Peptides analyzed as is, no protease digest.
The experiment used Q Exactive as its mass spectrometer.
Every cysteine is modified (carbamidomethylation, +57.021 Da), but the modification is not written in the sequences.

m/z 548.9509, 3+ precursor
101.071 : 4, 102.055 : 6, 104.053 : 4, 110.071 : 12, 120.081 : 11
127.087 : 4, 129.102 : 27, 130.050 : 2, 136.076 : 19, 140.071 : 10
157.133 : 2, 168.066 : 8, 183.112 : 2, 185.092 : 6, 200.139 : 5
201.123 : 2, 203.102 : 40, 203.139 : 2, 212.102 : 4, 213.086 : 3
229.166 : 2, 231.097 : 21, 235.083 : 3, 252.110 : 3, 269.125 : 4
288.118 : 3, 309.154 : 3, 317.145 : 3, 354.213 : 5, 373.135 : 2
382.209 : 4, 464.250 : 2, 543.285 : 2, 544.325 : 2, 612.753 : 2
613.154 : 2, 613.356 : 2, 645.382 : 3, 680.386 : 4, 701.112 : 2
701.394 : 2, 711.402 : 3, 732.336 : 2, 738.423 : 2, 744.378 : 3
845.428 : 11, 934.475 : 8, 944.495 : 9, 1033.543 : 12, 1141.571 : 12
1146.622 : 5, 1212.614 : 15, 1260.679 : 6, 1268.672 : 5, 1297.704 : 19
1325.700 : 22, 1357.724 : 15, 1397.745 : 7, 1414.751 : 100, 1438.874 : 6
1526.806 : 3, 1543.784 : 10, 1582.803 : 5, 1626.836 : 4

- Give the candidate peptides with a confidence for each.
  TEGPNLVTRCKDALA (prob. 0.99)

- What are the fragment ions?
  102.055 is imm E, 183.112 is int. VT-H2O, 201.123 is int. VT, 203.102 is a2, 203.139 is y2, 212.102 is int. PN, 213.086 is b2-H2O, 231.097 is b2, 269.125 is int. GPN, 288.118 is b3, 382.209 is int. GPNL, 934.475 is y8, 1033.543 is y9, 1146.622 is y10, 1260.679 is y11, 1357.724 is y12, 1414.751 is y13, 1543.784 is y14

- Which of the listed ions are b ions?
  b2 and b3.